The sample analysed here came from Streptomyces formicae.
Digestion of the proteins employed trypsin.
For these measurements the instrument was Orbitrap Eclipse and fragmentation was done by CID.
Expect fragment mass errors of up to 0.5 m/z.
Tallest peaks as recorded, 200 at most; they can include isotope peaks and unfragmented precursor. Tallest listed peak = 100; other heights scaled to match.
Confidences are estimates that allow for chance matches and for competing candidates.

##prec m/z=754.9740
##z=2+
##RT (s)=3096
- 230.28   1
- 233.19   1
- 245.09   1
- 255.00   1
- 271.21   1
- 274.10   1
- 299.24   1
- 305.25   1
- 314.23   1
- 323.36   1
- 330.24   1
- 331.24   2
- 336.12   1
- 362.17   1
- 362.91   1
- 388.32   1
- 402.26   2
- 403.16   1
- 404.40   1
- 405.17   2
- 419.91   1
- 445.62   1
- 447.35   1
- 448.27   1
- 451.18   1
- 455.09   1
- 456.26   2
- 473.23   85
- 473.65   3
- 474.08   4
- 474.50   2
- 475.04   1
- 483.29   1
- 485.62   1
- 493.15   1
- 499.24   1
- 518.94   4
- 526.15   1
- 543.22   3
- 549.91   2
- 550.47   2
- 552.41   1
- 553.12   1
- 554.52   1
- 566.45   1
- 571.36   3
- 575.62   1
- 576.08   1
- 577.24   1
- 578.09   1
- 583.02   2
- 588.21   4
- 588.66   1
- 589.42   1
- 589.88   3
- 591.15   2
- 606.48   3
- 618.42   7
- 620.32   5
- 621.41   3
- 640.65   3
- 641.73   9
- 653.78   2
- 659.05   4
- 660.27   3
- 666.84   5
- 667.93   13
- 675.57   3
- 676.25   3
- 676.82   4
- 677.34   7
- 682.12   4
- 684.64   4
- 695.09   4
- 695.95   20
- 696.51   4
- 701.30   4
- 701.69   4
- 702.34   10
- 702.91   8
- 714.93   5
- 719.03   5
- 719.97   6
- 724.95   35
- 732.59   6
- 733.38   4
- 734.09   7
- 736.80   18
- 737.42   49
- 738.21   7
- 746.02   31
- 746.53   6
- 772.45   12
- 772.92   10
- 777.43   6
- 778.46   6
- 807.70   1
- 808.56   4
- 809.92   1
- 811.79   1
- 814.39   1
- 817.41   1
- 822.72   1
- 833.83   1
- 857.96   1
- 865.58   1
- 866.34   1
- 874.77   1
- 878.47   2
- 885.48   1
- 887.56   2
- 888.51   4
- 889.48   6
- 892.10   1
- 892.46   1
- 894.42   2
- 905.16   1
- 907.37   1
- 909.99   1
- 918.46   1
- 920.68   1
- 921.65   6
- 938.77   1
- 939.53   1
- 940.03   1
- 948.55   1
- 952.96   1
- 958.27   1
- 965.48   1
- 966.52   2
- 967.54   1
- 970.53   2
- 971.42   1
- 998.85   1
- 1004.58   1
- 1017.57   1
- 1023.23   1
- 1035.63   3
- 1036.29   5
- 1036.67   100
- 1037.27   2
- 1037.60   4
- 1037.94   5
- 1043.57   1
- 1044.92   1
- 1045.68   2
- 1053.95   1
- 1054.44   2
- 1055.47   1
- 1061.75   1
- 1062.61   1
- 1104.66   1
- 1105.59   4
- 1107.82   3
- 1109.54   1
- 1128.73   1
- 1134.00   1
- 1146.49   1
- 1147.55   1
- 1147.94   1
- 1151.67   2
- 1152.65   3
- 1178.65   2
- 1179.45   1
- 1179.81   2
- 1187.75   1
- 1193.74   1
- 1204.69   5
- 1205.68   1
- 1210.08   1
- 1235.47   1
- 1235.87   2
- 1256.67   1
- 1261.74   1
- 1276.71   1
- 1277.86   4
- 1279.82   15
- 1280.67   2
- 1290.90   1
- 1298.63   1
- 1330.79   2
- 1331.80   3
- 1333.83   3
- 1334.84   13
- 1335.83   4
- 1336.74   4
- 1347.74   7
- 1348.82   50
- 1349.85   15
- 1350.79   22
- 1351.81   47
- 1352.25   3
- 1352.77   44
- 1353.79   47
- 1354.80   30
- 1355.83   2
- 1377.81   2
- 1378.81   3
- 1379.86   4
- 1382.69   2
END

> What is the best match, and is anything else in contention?
(+304.21)-K(+304.21)ALDAAGVR
Match confidence: 99%

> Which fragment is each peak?
* 402.26 = y4
* 473.23 = y5 +A
* 772.45 = y8 +ALD
* 737.42 = b1 +(+304.21)-K(+304.21)
* 808.56 = b2 +A
* 921.65 = b3 +L
* 1036.67 = b4 +D
* 1107.82 = b5 +A
* 1178.65 = b6 +A
* 1235.87 = b7 +G
* 1334.84 = b8 +V
* 667.93 = b8^2
* 456.26 = y5-NH3
* 571.36 = y6-NH3
* 746.02 = precursor-H2O^2
* 403.16 = y4 isotope
* 1335.83 = b8 isotope

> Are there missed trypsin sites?
n = 1; after K1.